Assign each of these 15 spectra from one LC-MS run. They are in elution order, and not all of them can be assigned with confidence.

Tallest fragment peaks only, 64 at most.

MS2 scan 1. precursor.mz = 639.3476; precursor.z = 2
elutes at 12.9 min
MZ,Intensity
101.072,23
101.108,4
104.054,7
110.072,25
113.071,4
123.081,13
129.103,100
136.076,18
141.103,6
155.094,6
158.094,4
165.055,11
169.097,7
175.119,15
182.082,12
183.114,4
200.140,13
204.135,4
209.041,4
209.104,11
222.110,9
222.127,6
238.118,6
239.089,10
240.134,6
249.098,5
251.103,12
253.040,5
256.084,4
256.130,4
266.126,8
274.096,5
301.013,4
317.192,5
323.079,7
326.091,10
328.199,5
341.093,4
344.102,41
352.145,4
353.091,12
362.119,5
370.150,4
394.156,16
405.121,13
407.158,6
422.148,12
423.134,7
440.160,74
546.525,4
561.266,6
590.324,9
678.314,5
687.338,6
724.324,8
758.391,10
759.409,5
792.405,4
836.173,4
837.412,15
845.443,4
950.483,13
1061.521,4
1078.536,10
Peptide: AKQLLYS(fo)EAAR
Probability: 85%
Monoisotopic mass: 1276.6776 Da
Bond coverage: 7 of 10
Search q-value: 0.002
Peak identities: immonium Q at 101.072; immonium Y at 136.076; y1 at 175.119; y7 at 837.412; b2 at 200.140; y8 at 950.483; y9 at 1078.536; y6 at 724.324; y5 at 561.266; y3 at 317.192; b3 at 328.199; b2-NH3 at 183.114; y9-NH3 at 1061.521; y1-NH3 at 158.094; immonium K at 101.108

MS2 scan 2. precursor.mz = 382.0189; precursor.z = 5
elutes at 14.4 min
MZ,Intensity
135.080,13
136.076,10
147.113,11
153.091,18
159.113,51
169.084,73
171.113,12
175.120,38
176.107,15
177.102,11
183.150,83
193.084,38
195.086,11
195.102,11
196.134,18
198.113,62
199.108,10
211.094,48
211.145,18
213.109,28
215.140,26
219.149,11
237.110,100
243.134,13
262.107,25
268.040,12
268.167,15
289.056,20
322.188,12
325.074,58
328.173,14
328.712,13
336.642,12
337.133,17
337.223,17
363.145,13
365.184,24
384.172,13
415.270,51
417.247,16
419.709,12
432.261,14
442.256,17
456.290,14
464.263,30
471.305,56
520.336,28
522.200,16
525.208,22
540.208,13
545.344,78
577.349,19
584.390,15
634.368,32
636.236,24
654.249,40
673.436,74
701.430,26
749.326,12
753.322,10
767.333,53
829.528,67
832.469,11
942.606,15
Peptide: IEGHTDNVPIGVKLREK as its M+1 isotope
Probability: 99%
Monoisotopic mass: 1904.0480 Da
Bond coverage: 9 of 16
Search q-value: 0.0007
Peak identities: y4 at 545.344; y5 at 673.436; y7 at 829.528; b7 at 767.333; y7^2 at 415.270; y9^2 at 520.336; a2 at 215.140; y5^2 at 337.223; y8 at 942.606; PIG internal at 268.167; y3 at 432.261; b7^2 at 384.172; y5-NH3^2 at 328.712; b2 at 243.134; b7-H2O at 749.326; y1 at 147.113

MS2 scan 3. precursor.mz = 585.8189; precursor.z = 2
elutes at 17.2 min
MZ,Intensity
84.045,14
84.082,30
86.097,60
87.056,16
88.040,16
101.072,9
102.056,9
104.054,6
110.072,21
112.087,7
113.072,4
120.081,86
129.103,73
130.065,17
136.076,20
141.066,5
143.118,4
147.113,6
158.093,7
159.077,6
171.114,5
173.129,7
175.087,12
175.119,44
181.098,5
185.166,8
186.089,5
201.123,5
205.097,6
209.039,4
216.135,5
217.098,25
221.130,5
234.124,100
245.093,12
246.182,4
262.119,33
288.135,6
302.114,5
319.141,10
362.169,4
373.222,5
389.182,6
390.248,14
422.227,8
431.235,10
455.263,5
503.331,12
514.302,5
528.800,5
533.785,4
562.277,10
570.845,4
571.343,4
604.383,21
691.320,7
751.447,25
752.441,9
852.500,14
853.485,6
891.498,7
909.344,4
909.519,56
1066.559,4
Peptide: NFGTFTISKR
Probability: 99%
Monoisotopic mass: 1169.6193 Da
Bond coverage: 8 of 9
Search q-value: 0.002
Peptide ends: one end was not made by the enzyme
Peak identities: a2 at 234.124; immonium F at 120.081; immonium L/I at 86.097; y8 at 909.519; y1 at 175.119; b2 at 262.119; immonium K-NH3 at 84.082; y6 at 751.447; y5 at 604.383; a1 at 87.056; y7 at 852.500; y3 at 390.248; b2-NH3 at 245.093; y4 at 503.331; b3 at 319.141; immonium R-NH3 at 112.087; y1-NH3 at 158.093; IS-CO internal at 173.129; GT internal at 159.077; FG internal at 205.097; y3-NH3 at 373.222; y8^2 at 455.263; b3-NH3 at 302.114; y9^2 at 528.800; GT-H2O internal at 141.066; SK internal at 216.135; IS internal at 201.123

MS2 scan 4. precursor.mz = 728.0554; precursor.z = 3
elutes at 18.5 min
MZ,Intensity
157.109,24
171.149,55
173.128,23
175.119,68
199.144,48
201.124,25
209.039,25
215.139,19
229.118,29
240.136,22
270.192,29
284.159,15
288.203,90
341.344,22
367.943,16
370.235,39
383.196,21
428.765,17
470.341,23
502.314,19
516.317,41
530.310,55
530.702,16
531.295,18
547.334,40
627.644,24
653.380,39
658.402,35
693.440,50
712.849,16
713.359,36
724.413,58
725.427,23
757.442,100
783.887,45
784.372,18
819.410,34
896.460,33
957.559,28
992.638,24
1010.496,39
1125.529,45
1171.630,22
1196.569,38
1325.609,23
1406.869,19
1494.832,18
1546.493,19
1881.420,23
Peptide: RLPYKVVEADNGDAHVELR as its M+1 isotope
Probability: 99%
Monoisotopic mass: 2180.1338 Da
Bond coverage: 14 of 18
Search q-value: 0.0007
Peak identities: y2 at 288.203; y1 at 175.119; y6 at 724.413; b4 at 530.310; VV-CO internal at 171.149; VV internal at 199.144; y10 at 1125.529; y4 at 516.317; b6-H2O^2 at 370.235; y9 at 1010.496; y5 at 653.380; y11 at 1196.569; b5 at 658.402; y8 at 896.460; b2 at 270.192; VE internal at 229.118; VE-CO internal at 201.124; y1-H2O at 157.109; y12 at 1325.609; a4 at 502.314; y13^2 at 712.849

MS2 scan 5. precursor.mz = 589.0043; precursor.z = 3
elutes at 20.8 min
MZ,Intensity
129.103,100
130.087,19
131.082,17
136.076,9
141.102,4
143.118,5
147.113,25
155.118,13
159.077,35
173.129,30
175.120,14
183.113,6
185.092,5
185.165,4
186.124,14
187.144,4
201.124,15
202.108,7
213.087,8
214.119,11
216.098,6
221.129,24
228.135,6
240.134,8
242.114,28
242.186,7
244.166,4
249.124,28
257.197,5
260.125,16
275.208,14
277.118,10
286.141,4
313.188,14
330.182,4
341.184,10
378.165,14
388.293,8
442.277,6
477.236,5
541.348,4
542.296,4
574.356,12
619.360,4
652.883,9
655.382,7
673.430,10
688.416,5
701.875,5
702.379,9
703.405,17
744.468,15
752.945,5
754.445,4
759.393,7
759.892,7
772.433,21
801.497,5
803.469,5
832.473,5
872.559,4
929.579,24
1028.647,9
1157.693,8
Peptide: TGTVTFEVGKAVGEIKK as its M+1 isotope
Probability: 99%
Monoisotopic mass: 1762.9829 Da
Bond coverage: 14 of 16
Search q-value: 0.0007
Peak identities: y1-H2O at 129.103; b2 at 159.077; b3-H2O at 242.114; y1 at 147.113; y9 at 929.579; y1-NH3 at 130.087; y13^2 at 703.405; a2 at 131.082; b3 at 260.125; y7 at 744.468; TFE internal at 378.165; y2 at 275.208; y5 at 574.356; y6 at 673.430; b4-H2O at 341.184; y10 at 1028.647; y12^2 at 652.883; y3 at 388.293; y11 at 1157.693; AVG internal at 228.135; VTFE internal at 477.236; y2-H2O at 257.197; y15^2 at 803.469; y14^2 at 752.945; y8 at 872.559; EVG internal at 286.141

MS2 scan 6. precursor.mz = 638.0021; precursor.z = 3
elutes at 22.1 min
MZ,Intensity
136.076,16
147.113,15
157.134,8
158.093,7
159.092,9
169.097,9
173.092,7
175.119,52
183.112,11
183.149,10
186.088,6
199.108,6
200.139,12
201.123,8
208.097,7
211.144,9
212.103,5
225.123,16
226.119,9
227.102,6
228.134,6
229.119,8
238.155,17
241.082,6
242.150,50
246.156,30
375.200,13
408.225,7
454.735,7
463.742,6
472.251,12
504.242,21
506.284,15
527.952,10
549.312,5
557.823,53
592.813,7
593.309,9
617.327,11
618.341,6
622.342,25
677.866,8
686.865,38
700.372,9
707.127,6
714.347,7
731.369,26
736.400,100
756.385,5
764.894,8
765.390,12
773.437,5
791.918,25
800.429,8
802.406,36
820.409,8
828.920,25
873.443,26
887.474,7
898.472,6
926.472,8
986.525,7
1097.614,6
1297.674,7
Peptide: (fo)-VKQEREQLAANLEEAR
Probability: 85%
Monoisotopic mass: 1910.9810 Da
Bond coverage: 12 of 15
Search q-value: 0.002
Peak identities: y1 at 175.119; y7 at 802.406; y2 at 246.156; y6 at 731.369; y8 at 873.443; y14^2 at 828.920; y4 at 504.242; b2-H2O at 238.155; y3 at 375.200; y13^2 isotope at 765.390; y5 at 617.327; y12^2 at 700.372; y14-NH3^2 at 820.409; y13^2 at 764.894; b7 at 926.472; y9 at 986.525; y6-NH3 at 714.347; y1-NH3 at 158.093; b7-H2O^2 at 454.735; a7 at 898.472; b7^2 at 463.742

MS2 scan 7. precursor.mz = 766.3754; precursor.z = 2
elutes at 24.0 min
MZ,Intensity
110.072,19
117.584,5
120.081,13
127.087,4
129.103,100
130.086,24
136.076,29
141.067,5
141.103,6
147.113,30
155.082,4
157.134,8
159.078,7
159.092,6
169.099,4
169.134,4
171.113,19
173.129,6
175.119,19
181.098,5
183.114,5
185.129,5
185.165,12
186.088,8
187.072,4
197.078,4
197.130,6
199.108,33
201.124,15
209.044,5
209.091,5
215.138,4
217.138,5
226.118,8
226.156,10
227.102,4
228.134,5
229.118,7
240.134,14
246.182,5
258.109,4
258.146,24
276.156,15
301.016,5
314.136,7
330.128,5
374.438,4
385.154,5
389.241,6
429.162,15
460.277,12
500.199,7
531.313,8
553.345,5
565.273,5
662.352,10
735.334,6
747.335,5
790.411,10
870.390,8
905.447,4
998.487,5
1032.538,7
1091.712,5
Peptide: (fo)-AVDDANKQMAALEK
Probability: 90%
Monoisotopic mass: 1530.7348 Da
Bond coverage: 11 of 13
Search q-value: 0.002
Peak identities: y1-H2O at 129.103; b2 at 199.108; y1 at 147.113; y1-NH3 at 130.086; y2-H2O at 258.146; a2 at 171.113; y2 at 276.156; b4 at 429.162; y4 at 460.277; y7 at 790.411; y6 at 662.352; y5 at 531.313; b8 at 870.390; b3 at 314.136; y9 at 1032.538; b5 at 500.199; y3 at 389.241; VDD internal at 330.128; b2-H2O at 181.098

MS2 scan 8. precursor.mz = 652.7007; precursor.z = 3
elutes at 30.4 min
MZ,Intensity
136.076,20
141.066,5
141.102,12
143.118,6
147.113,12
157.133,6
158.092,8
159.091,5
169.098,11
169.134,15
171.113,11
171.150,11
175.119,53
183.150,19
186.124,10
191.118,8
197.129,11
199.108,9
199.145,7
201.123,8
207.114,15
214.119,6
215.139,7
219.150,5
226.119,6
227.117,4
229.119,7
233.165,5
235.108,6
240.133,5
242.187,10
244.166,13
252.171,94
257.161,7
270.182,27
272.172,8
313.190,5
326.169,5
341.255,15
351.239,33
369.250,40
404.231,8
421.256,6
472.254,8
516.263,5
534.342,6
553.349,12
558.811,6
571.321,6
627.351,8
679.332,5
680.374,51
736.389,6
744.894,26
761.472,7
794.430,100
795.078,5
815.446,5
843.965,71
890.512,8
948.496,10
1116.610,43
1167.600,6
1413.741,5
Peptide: (fo)-LKVVESRPEENLLFVR
Probability: 85%
Monoisotopic mass: 1955.0840 Da
Bond coverage: 10 of 15
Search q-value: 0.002
Peak identities: y13^2 at 794.430; b2-H2O at 252.171; y14^2 at 843.965; y1 at 175.119; y11^2 at 680.374; y9 at 1116.610; b3 at 369.250; b3-H2O at 351.239; b2 at 270.182; y12^2 at 744.894; a3 at 341.255; VV-CO internal at 171.150; a2 at 242.187; y7 at 890.512; y3-NH3 at 404.231; VESR internal at 472.254; VE-CO internal at 201.123; y1-NH3 at 158.092; VE internal at 229.119; y2-NH3 at 257.161; y6 at 761.472; VV internal at 199.145; y4 at 534.342; y12-NH3^2 at 736.389; y9^2 at 558.811; y3 at 421.256

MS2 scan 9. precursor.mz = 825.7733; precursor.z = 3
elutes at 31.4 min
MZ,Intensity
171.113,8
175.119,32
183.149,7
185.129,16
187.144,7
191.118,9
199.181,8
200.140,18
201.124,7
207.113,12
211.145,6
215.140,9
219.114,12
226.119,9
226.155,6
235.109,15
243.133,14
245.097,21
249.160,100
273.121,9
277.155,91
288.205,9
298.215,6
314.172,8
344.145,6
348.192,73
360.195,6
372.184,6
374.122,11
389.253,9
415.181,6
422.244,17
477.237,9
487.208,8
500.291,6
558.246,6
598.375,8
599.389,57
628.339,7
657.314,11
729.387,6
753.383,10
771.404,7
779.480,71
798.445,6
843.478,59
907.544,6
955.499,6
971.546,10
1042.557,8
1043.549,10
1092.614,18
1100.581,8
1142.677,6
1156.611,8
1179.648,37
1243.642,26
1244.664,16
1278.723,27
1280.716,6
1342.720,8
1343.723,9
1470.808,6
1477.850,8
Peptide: IYALEEDVAKVSGGAQPM(ox)PLTLR as its M+1 isotope
Probability: 99%
Monoisotopic mass: 2473.2887 Da
Bond coverage: 13 of 22
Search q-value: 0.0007
Peak identities: a2 at 249.160; b2 at 277.155; b3 at 348.192; y7-CH4SO at 779.480; y7 at 843.478; y5 at 599.389; y12-CH4SO at 1179.648; y1 at 175.119; y13-CH4SO at 1278.723; y12 at 1243.642; PM(ox) internal at 245.097; AK internal at 200.140; y11-CH4SO at 1092.614; y7^2 at 422.244; AL internal at 185.129; YA internal at 235.109; LE internal at 243.133; YA-CO internal at 207.113; EED internal at 374.122; b20^2 at 1043.549; y8 at 971.546; y2 at 288.205; LT internal at 215.140; YALE internal at 477.237; QP internal at 226.119; y13 isotope at 1343.723; SGGA internal at 273.121; y3 at 389.253; VA internal at 171.113; y11 at 1156.611; y13 at 1342.720; LEED internal at 487.208; ALE internal at 314.172; y9 at 1042.557; y15-CH4SO at 1477.850; LT-CO internal at 187.144; PL-CO internal at 183.149; PL internal at 211.145; y8-CH4SO at 907.544; EDVA internal at 415.181; y6-NH3 at 729.387; y14 at 1470.808; EDV internal at 344.145

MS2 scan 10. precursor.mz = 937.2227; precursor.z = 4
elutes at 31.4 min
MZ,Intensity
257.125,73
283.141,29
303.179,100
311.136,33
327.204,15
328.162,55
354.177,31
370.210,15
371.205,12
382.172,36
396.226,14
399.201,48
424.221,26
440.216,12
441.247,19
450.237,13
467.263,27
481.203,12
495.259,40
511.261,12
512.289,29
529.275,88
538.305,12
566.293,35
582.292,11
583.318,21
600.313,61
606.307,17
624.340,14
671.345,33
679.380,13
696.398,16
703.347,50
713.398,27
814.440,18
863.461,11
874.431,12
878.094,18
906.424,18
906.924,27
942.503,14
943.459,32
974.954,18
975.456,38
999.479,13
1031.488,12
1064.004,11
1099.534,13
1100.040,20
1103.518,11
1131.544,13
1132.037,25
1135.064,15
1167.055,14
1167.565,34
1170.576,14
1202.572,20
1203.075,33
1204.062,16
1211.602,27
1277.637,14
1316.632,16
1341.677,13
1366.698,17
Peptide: ASKASFSAIGLAFDPKDSLGAN(deam)VGNNPGDQTIAPGAER as its M+1 isotope
Probability: 15%
Competing matches: ASKASFSAIGLAFDPKDSLGANVGNNPGDQTIAPGAER as its M+2 isotope, 15%; ASKASFSAIGLAFDPKDSLGANVGNN(deam)PGDQTIAPGAER as its M+1 isotope, 15%; ASKASFSAIGLAFDPKDSLGANVGN(deam)NPGDQTIAPGAER as its M+1 isotope, 10%
Peak identities (top candidate): y5 at 529.275; y6 at 600.313; y7 at 713.398; y12 at 1211.602; y8 at 814.440; b14 at 1366.698; y12^2 at 606.307; y9 at 942.503; y5-H2O at 511.261; b9 at 863.461

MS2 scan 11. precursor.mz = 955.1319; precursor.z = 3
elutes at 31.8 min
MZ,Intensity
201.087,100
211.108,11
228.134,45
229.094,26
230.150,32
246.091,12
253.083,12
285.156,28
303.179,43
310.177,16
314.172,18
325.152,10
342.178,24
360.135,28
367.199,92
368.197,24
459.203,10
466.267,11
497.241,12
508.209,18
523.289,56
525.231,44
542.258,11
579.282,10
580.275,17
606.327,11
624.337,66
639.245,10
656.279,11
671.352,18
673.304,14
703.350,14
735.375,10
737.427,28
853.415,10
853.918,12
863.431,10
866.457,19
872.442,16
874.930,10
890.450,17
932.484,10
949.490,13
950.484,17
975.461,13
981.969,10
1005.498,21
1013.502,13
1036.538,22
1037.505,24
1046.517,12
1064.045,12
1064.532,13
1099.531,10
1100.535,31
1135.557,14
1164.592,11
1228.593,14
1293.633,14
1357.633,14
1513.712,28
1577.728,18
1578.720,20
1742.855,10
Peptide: AELNNMVQGVTKGYEQSM(ox)EITGVGYK as its M+1 isotope
Probability: 95%
Monoisotopic mass: 2861.3575 Da
Bond coverage: 17 of 25
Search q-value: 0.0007
Peak identities: b2 at 201.087; y3 at 367.199; y6 at 624.337; y5 at 523.289; LN internal at 228.134; b5-NH3 at 525.231; TK internal at 230.150; y10 at 1100.535; VQG internal at 285.156; y7 at 737.427; NNM internal at 360.135; y14-CH4SO at 1513.712; NN internal at 229.094; y19-NH3^2 at 1037.505; LNN internal at 342.178; y10-CH4SO at 1036.538; y14 isotope at 1578.720; y8 at 866.457; y14 at 1577.728; YEQS internal at 508.209; b3 at 314.172; y2 at 310.177; y11 at 1228.593; b6 at 673.304; y12 at 1357.633; y12-CH4SO at 1293.633; y9 at 1013.502; y15^2 isotope at 853.918; NM internal at 246.091; b6-NH3 at 656.279; y11-CH4SO at 1164.592; b5 at 542.258; y4 at 466.267; y6-H2O at 606.327; NNMV internal at 459.203; y16-CH4SO at 1742.855; y15^2 at 853.415

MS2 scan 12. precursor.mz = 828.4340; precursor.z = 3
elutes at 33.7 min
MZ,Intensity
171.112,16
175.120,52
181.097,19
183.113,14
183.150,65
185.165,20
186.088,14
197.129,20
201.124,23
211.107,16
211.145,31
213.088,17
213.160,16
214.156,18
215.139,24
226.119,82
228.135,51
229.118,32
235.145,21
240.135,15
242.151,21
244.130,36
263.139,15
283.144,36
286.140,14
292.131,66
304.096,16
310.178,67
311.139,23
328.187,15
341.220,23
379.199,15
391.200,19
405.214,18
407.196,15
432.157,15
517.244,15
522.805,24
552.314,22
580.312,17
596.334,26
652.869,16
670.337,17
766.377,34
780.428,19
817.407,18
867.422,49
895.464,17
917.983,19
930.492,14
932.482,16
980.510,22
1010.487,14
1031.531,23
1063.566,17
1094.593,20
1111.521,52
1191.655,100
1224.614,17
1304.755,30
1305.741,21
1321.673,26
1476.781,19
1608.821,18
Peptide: GSVYQIVQMGDLPPERGVFVYK as its M+1 isotope
Probability: 90%
Monoisotopic mass: 2481.2726 Da
Bond coverage: 8 of 21
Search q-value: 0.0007
Peak identities: y10 at 1191.655; b3-H2O at 226.119; y2 at 310.178; b3 at 244.130; y11 at 1304.755; y10^2 at 596.334; QIV internal at 341.220; y8-NH3 at 980.510; y9 at 1094.593; y13 at 1476.781; VYQ internal at 391.200; y16^2 at 917.983; YQI internal at 405.214; y11^2 at 652.869; MGD internal at 304.096; b4 at 407.196; a4 at 379.199; QMGD internal at 432.157; b5-H2O at 517.244; GDL internal at 286.140

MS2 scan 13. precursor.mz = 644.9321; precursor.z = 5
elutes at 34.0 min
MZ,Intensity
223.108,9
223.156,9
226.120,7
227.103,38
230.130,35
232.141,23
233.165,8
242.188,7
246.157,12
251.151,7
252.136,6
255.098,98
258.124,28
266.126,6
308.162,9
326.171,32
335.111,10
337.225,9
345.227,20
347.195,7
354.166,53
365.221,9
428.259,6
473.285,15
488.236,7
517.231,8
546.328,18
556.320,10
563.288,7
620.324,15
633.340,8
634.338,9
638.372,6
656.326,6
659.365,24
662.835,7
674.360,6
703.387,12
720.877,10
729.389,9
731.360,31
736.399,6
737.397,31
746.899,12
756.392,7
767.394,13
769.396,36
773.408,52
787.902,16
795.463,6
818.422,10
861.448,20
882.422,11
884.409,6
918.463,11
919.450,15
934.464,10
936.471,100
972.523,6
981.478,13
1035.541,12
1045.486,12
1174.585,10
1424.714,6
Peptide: AWADLKQADEFGVHIPPGIKYDFGAVM(ox)AR as its M+2 isotope
Probability: 90%
Monoisotopic mass: 3217.6019 Da
Bond coverage: 9 of 28
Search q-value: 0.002
Peak identities: y14^2 at 769.396; a2 at 230.130; b2 at 258.124; y6 at 620.324; b9-H2O at 981.478; y7 at 767.394; y2 at 246.157; y9 at 1045.486; y8 at 882.422; y8-CH4SO at 818.422; y13^2 at 720.877; y18^2 at 972.523

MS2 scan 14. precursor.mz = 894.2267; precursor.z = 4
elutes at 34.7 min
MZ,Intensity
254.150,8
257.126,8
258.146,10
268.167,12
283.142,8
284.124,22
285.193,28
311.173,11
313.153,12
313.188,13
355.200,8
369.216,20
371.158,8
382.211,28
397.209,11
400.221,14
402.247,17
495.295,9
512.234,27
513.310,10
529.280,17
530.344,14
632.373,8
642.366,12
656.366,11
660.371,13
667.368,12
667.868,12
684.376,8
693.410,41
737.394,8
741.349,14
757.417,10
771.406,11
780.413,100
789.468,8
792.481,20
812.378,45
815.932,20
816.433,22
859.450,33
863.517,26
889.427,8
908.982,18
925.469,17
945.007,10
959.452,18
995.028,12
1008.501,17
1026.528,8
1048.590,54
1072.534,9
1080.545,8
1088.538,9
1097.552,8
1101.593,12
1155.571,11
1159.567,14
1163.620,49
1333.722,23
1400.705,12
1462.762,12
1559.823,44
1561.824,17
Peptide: AAGLSLFPKESPSDALTAVSAPEGIDGQAVYKNLR as its M+1 isotope
Probability: 99%
Monoisotopic mass: 3571.8522 Da
Bond coverage: 21 of 34
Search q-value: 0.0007
Peak identities: y14^2 at 780.413; y9 at 1048.590; y10 at 1163.620; y14 at 1559.823; y5 at 693.410; y16^2 at 859.450; b5-H2O at 382.211; a4 at 285.193; PEGID internal at 512.234; y7 at 863.517; y12 at 1333.722; y15^2 isotope at 816.433; PEG internal at 284.124; y6 at 792.481; y15^2 at 815.932; y17^2 at 908.982; y3 at 402.247; y4 at 530.344; b5 at 400.221; b7 at 660.371; b4 at 313.188; y19^2 at 995.028; y12^2 isotope at 667.868; b11 at 1101.593; b7-H2O at 642.366; y13 at 1462.762; b14 at 1400.705; y12^2 at 667.368; PEGI internal at 397.209; y14-H2O^2 at 771.406; b6 at 513.310; KE internal at 258.146; b8 at 757.417; b6-H2O at 495.295; GQA internal at 257.126; PSDA internal at 371.158; PKE internal at 355.200

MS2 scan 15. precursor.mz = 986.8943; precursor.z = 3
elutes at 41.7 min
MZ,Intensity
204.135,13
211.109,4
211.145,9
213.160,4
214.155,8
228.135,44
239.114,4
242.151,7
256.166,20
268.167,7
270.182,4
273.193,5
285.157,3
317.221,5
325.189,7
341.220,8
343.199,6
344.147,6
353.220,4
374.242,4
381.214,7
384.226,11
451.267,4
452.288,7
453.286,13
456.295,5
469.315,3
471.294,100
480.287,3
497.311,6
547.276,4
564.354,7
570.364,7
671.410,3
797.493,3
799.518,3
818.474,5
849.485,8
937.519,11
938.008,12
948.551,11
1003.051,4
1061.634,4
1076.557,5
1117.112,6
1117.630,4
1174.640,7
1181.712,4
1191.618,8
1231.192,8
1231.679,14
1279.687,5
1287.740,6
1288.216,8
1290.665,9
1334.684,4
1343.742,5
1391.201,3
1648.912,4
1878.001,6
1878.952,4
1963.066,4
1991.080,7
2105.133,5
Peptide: GVVQILDDLAALAYREAKNVFTVPGIGK as its M+1 isotope
Probability: 90%
Monoisotopic mass: 2956.6386 Da
Bond coverage: 12 of 27
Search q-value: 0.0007
Peak identities: y5 at 471.294; GIG internal at 228.135; b3 at 256.166; y2 at 204.135; b4 at 384.226; y23^2 at 1231.192; VQI internal at 341.220; y22^2 at 1174.640; PGIG internal at 325.189; y6 at 570.364; PGI internal at 268.167; y24^2 at 1287.740; LDD internal at 344.147; b5 at 497.311; y21^2 at 1117.112; y8 at 818.474; y3 at 317.221; y4 at 374.242; y7 at 671.410; b5-NH3 at 480.287; a5 at 469.315

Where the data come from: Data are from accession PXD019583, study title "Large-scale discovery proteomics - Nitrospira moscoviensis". organism=Nitrospira moscoviensis. Sample details: strain: M-1; genome: NZ_CP011801.1; material: cells; medium: NOB mineral salts medium with nitrite; setting: membrane bioreactor, steady state; extract: membrane protein fraction (DDM solubilised). The proteins had been digested by trypsin. The instrument in this experiment was Q Exactive.